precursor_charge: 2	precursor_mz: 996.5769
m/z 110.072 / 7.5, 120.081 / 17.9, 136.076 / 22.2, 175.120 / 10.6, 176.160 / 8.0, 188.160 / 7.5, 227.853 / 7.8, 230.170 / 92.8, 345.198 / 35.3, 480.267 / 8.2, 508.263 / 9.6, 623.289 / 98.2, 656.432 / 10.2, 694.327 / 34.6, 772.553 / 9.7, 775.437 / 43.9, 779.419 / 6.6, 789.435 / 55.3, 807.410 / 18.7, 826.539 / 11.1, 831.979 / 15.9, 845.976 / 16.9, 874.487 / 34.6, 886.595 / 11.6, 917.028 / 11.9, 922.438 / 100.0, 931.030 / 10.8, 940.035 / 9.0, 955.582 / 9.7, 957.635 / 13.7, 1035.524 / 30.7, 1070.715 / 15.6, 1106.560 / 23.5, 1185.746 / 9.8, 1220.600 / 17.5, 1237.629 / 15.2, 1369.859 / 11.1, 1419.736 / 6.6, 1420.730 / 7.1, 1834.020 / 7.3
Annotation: 136.076 [immonium Y], 230.170 [whole tag], 345.198 [b1], 480.267 [a2], 508.263 [b2], 623.289 [b3], 656.432 [int. IANK[TMT6plex]], 694.327 [b4], 772.553 [y5], 779.419 [a5], 789.435 [b10++], 807.410 [b5], 845.976 [b11++], 874.487 [b12++], 886.595 [y6], 922.438 [b6], 931.030 [b13++], 957.635 [y7], 1035.524 [b7], 1070.715 [y8], 1106.560 [b8], 1185.746 [y9], 1220.600 [b9], 1369.859 [y11]
Rank 1: [TMT6plex]-DYDALDIANK[TMT6plex]IGII 0.99
Modified residues: a TMT 6/10/11-plex tag on the N-terminus and a TMT 6/10/11-plex tag on K10; Elemental formula: C85[13C]8H152N18[15N]2O27; Mass error: +2.4 ppm; Explained intensity: 78%; Protein: IP17216p (RpL23a, A1A6X4); Position in protein: 256-269; Observed mass: 1991.139 Da; Order taken from the database: none

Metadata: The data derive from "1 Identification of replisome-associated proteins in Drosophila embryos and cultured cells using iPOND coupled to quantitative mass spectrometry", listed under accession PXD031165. The analysed material came from Drosophila melanogaster. The sample: extract: iPOND streptavidin pull-down of EdU-labelled nascent chromatin; multiplexed conditions: EdU pulse and thymidine chase replicates. Digestion was done with trypsin. Acquired with HCD fragmentation.